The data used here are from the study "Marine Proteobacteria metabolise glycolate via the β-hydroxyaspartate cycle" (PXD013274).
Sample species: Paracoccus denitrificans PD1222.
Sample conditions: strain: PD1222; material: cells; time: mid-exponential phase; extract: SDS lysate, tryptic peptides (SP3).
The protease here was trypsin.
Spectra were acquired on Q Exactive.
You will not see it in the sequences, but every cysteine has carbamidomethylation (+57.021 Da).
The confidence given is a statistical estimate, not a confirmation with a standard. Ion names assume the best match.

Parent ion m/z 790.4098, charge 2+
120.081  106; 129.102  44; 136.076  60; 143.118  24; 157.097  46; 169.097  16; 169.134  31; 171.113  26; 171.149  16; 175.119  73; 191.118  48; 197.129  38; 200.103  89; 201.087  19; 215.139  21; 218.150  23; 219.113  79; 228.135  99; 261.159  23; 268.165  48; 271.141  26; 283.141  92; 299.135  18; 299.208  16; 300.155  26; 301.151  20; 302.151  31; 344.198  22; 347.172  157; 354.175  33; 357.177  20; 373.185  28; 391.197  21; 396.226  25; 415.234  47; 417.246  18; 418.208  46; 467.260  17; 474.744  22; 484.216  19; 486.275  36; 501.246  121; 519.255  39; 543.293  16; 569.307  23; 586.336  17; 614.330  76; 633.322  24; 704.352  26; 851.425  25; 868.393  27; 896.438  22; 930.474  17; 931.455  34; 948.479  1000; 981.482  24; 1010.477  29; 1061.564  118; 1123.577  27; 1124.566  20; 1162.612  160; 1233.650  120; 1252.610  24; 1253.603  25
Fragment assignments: 175.119 (y1), 417.246 (y3), 633.322 (y5), 704.352 (y6), 851.425 (y7), 948.479 (y8), 474.744 (y8++), 1061.564 (y9), 1162.612 (y10), 1233.650 (y11), 219.113 (b2), 347.172 (b3), 418.208 (b4), 519.255 (b5), 931.455 (y8-NH3), 501.246 (b5-H2O), 614.330 (b6-H2O), 930.474 (b9-NH3), 191.118 (a2), 197.129 (internal TI-H2O), 200.103 (internal AQ), 215.139 (internal TI), 271.141 (internal AQA), 283.141 (internal QAT-H2O), 301.151 (internal QAT), 120.081 (immonium F)
Call: FAQATIPFASEIER
Probability: 0.99
Chemical formula: C72H110N18O22 | Precursor mass error: +0.5 ppm | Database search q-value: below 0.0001 | Residues the ladder does not order: F1-A2, S10-E11, I12-E13